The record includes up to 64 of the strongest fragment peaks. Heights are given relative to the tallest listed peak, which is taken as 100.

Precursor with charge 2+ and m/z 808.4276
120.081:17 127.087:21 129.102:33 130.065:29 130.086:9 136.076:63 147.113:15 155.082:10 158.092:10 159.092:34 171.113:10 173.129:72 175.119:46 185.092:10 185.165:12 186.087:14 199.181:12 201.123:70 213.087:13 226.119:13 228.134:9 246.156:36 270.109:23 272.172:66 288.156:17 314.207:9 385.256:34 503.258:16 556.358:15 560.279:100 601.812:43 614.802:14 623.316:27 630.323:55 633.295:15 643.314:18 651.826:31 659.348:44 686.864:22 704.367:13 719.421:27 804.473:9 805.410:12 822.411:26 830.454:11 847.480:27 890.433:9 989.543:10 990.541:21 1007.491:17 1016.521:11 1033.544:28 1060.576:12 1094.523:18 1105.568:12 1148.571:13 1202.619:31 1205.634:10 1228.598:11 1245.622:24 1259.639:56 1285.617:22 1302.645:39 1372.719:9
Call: SLIGPDGEQYK[Carbamyl]LPR [90%]
Modifications: carbamylation on K11 | Elemental formula: C71H114N20O23 | Precursor error: +2.5 ppm | Share of listed intensity explained: 49% | Bonds covered: 11 of 13 | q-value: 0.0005 | Residues whose order the peaks leave open: S1-L2, G7-E8
Peak annotations: 175.119: y1, 272.172: y2, 385.256: y3, 556.358: y4, 719.421: y5, 847.480: y6, 1033.544: y8, 1148.571: y9, 1245.622: y10, 623.316: y10^2, 1302.645: y11, 651.826: y11^2, 201.123: b2, 314.207: b3, 158.092: y1-17, 830.454: y6-17, 1016.521: y8-17, 1228.598: y10-17, 614.802: y10-17^2, 1285.617: y11-17, 643.314: y11-17^2, 173.129: a2, 127.087: internal GP-28, 155.082: internal GP, 171.113: internal IG, 185.092: internal PD-28, 213.087: internal PD, 270.109: internal GPD, 136.076: Imm-Y

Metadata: The proteins were cleaved with trypsin. Setup: Q Exactive HF, HCD.